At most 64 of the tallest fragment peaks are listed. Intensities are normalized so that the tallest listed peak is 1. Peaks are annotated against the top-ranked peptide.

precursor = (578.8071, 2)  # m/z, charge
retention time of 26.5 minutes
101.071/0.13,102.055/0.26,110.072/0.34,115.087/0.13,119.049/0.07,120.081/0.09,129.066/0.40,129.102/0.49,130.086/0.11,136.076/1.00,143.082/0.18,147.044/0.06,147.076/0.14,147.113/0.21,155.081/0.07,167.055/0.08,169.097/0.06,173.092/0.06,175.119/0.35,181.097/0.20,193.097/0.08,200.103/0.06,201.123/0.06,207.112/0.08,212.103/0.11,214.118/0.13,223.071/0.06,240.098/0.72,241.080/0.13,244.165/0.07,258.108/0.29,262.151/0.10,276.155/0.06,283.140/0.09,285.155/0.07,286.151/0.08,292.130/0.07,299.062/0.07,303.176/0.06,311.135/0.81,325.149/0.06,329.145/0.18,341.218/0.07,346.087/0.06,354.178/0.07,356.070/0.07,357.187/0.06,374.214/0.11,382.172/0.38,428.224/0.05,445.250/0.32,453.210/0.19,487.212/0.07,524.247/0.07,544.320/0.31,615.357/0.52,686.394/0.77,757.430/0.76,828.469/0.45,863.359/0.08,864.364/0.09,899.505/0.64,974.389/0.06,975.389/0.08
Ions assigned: 175.119 y1+, 303.176 y2+, 374.214 y3+, 445.250 y4+, 544.320 y5+, 615.357 y6+, 686.394 y7+, 757.430 y8+, 828.469 y9+, 899.505 y10+, 258.108 b2+, 329.145 b3+, 286.151 y2-NH3+, 357.187 y3-NH3+, 428.224 y4-NH3+, 240.098 b2-H2O+, 241.080 b2-NH3+, 311.135 b3-H2O+, 382.172 b4-H2O+, 453.210 b5-H2O+, 524.247 b6-H2O+, 102.055 a1+, 115.087 int. AA-CO, 143.082 int. AA, 200.103 int. QA, 214.118 int. AAA, 285.155 int. AAAA, 101.071 immonium Q
Ranking: {"EQAAAAAVAAQR": "very high, 99%"}
Modifications: none
Calculated monoisotopic mass: 1155.5996 Da
Error: +0.0 ppm
Explained intensity: 62%
Bond coverage: 10 of 11
Taxon: Drosophila melanogaster
Neutral mass: 1155.600 Da
Residues whose order the peaks leave open: E1-Q2

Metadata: Organism: Drosophila melanogaster. Enzyme: trypsin. Mass spectrometer: Q Exactive. Fragmentation method: HCD.